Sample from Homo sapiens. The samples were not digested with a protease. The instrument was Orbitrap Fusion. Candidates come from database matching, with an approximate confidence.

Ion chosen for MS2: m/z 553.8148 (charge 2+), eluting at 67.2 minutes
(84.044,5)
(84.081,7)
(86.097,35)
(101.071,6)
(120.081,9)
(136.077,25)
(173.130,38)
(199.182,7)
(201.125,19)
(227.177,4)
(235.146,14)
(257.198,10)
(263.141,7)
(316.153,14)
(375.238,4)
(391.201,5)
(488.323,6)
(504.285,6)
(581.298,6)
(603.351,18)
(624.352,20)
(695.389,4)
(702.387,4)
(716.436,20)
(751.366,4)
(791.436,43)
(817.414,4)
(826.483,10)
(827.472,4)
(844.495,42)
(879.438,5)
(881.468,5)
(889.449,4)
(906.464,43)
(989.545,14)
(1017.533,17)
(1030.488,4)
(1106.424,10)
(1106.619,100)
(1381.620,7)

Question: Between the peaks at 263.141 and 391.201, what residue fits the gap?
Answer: The gap equals 128.060 and corresponds to glutamine (Q), which has a residue mass of 128.059.

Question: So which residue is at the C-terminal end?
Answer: Valine (V).

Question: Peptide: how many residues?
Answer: It contains 9 residues.

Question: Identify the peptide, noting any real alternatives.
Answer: YVQIDITRV [confident]

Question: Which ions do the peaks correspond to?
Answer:
| m/z | ion |
|---|---|
| 84.04 | Imm-Q-NH3 |
| 86.10 | Imm-L/I |
| 101.07 | Imm-Q |
| 136.08 | Imm-Y |
| 235.15 | a2 |
| 263.14 | b2 |
| 375.24 | y3 |
| 391.20 | b3 |
| 488.32 | y4 |
| 504.29 | b4 |
| 603.35 | y5 |
| 716.44 | y6 |
| 826.48 | y7-H2O |
| 827.47 | y7-NH3 |
| 844.50 | y7 |
| 989.55 | b8 |
Further peaks fit a co-eluting peptide: SLDPIKSFEA (2+, m/z 553.79): b2 201.13, b3 316.15, y5 581.30, y7 791.44, y8 906.46, b9 1017.53